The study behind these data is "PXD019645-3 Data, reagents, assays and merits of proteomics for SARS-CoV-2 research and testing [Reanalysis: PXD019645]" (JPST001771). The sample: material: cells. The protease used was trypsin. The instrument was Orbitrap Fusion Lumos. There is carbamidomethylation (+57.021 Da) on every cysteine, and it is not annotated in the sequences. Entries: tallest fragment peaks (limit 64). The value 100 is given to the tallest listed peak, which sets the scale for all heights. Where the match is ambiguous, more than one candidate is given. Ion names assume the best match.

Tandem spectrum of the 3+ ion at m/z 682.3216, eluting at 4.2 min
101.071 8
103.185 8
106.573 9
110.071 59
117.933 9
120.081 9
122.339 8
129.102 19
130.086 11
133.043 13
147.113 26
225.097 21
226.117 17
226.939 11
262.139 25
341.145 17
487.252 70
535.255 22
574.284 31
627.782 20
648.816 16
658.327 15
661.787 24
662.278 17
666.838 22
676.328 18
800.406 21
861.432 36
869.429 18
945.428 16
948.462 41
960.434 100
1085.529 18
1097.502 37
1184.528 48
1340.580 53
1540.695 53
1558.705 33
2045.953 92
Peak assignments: 960.434 is b8, 487.252 is y4, 110.071 is imm(H), 1340.580 is b12-H2O, 1540.695 is b14-H2O, 1184.528 is b10, 948.462 is y9, 1097.502 is b9, 861.432 is y8, 1558.705 is b14, 574.284 is y5, 147.113 is y1, 262.139 is y2, 800.406 is b7, 225.097 is internal-HS, 129.102 is y1-H2O, 1085.529 is y10, 341.145 is internal-PQD, 226.117 is internal-PQ, 133.043 is imm(C(cam)), 130.086 is y1-NH3, 120.081 is imm(F), 101.071 is imm(Q)
First choice: SPRPQSFCHSSSISPQDK
Est. probability: 90%
Calculated mass: 2043.9432 Da
Precursor error: -0.1 ppm
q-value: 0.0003
Neutral mass: 2043.943 Da